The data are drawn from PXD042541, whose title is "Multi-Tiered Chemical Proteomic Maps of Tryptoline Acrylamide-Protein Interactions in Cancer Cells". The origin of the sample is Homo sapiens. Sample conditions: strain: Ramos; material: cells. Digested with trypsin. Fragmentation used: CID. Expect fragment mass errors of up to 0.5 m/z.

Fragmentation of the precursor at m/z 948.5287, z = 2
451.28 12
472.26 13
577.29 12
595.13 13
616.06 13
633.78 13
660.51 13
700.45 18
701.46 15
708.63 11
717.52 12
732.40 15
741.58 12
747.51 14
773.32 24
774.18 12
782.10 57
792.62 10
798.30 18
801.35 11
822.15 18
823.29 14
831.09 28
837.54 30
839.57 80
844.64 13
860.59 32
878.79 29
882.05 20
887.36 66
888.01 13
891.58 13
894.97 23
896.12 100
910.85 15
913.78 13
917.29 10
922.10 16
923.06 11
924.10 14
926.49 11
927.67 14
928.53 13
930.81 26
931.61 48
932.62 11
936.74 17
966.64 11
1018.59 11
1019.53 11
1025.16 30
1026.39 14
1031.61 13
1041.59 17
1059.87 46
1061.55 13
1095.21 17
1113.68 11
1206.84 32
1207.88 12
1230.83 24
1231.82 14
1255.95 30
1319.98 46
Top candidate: SK(+304.21)LNLAQFLNEDLS - 99%
Modifications: a TMTpro tag on K2; Elemental formula: C78[13C]7H139N19[15N]2O27; Calculated mass: 1895.0325 Da; Intensity explained: 40%; Backbone bonds with an ion: 8 of 13; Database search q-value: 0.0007; Protein's organism: Homo sapiens
Matched peaks: 577.29 y5 | 747.51 b4 | 782.10 b11^2 | 837.54 y7 | 839.57 b12^2 | 860.59 b5 | 896.12 b13^2 or y13-H2O^2 | 913.78 b6-H2O | 931.61 b6 | 932.62 b6 M+1 | 1018.59 y9-H2O | 1059.87 b7 | 1206.84 b8 | 1207.88 b8 M+1 | 1319.98 b9